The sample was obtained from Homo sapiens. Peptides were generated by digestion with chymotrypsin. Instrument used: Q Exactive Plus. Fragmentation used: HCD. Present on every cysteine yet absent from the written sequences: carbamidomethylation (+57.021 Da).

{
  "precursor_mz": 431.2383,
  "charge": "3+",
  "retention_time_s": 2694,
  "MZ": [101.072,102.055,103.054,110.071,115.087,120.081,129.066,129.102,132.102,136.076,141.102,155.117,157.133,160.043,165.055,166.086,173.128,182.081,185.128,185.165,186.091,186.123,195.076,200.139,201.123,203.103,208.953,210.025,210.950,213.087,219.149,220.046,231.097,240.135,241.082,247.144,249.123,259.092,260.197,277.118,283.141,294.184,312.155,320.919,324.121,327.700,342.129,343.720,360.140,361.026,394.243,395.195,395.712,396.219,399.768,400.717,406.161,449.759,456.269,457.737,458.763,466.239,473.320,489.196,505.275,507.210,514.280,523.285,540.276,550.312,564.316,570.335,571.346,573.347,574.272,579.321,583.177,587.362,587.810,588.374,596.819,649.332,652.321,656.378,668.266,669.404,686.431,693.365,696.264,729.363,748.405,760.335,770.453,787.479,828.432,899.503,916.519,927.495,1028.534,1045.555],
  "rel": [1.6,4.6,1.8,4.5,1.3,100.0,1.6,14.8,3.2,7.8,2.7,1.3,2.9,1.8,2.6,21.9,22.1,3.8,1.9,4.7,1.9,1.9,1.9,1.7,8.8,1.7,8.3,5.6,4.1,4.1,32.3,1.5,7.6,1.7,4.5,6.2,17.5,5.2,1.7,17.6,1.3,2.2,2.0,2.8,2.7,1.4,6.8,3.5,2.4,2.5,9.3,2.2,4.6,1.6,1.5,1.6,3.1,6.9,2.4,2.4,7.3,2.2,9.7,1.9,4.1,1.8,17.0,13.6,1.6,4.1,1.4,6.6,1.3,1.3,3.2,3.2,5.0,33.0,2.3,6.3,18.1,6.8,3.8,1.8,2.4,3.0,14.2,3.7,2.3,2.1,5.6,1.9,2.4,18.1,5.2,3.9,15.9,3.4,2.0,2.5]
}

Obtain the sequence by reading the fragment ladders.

The 3+ precursor ion, m/z 431.2383, has neutral mass 1290.693 Da.

y series, read from the C-terminus, beginning at water plus a proton (19.018):
y1 132.102: +113.084 = L/I
y2 260.197: +128.095 = K
y4 473.320: +213.123 = a gap consistent with G + R, or N + V
y5 587.362: +114.042 = N
y6 686.431: +99.069 = V
y7 787.479: +101.048 = T
y8 916.519: +129.040 = E
y9 1045.555: +129.036 = E
Gap from the last y ion to MH+: 246.15 = a gap consistent with F + V

From these steps alone: (246.15 Da)EETVN(213.123 Da)KL. L is written for L/I.

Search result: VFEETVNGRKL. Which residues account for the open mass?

VF accounts for the 246.15 gap (calc. 246.137).
GR accounts for the 213.123 gap (calc. 213.123).
Whole peptide: calculated 1290.693 Da, measured 1290.693.

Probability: 0.99
Assignments: 102.055 (immonium E), 120.081 (immonium F), 132.102 (y1), 173.128 (TV-CO internal), 200.139 (y3-NH3(2+)), 201.123 (TV internal), 203.103 (ET-CO internal), 213.087 (ET-H2O internal), 219.149 (a2), 231.097 (ET internal), 241.082 (EE-H2O internal), 247.144 (b2), 249.123 (FE-CO internal), 259.092 (EE internal), 260.197 (y2), 277.118 (FE internal), 294.184 (y5(2+)), 342.129 (EET-H2O internal), 343.720 (y6(2+)), 360.140 (EET internal), 394.243 (y7(2+)), 406.161 (FEE internal), 449.759 (y8-H2O(2+)), 456.269 (NGRK internal), 458.763 (y8(2+)), 473.320 (y4), 507.210 (FEET internal), 514.280 (y9-H2O(2+)), 523.285 (y9(2+)), 570.335 (y5-NH3), 587.362 (y5), 587.810 (y10-H2O(2+)), 596.819 (y10(2+)), 669.404 (y6-NH3), 686.431 (y6), 770.453 (y7-NH3), 787.479 (y7), 916.519 (y8), 1028.534 (y9-NH3), 1045.555 (y9)